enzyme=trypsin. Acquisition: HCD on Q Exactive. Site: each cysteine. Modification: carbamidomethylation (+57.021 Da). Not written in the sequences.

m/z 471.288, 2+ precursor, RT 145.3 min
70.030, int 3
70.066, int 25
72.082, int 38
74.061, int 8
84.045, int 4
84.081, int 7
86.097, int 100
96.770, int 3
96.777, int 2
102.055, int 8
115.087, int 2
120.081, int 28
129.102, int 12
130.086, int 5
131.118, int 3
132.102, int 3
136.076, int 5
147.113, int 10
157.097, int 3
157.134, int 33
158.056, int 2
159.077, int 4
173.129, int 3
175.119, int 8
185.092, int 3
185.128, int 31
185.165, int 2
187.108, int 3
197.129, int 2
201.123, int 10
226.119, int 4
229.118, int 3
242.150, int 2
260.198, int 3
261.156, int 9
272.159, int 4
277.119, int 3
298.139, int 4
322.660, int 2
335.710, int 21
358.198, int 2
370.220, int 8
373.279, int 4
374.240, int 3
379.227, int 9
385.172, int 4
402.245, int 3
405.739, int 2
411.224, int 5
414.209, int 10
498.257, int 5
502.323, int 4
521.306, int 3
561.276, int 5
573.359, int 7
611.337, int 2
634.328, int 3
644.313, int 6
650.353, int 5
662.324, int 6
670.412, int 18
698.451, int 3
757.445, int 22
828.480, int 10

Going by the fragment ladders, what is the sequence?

Precursor m/z 471.288 at 2+ works out to 940.561 Da neutral mass.

y series, C-terminal residue first, counted from water plus a proton (19.018):
y1 147.113: +128.095 = K
y2 260.198: +113.085 = L/I
y3 373.279: +113.081 = L/I
y4 502.323: +129.044 = E
y5 573.359: +71.036 = A
y6 670.412: +97.053 = P
y7 757.445: +87.033 = S
y8 828.480: +71.035 = A
Gap from the last y ion to MH+: 113.09 = L/I

b series from the N-terminal end, starting value H+ (1.007):
b2 185.128: +184.121 = perhaps A + L/I (order unknown)
b3 272.159: +87.031 = S

The matched sequence, LASPAELLK, has a theoretical mass of 940.559 Da. The mass differences alone cannot distinguish L from I.

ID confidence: very high
Peak assignments:
y(1) 147.113
y(2) 260.198
y(3) 373.279
y(4) 502.323
y(5) 573.359
y(6) 670.412
y(6)++ 335.710
y(7) 757.445
y(7)++ 379.227
y(8) 828.480
b(2) 185.128
b(3) 272.159
y(1)-H2O 129.102
y(1)-NH3 130.086
y(7)-H2O++ 370.220
y(8)-H2O++ 405.739
a(2) 157.134
internal SP-CO 157.097
internal AS 159.077
internal SP 185.092
internal PAE 298.139
internal SPAE 385.172
internal PAEL 411.224
immonium P 70.066
immonium E-H2O 84.045
immonium K-NH3 84.081
immonium L/I 86.097
immonium E 102.055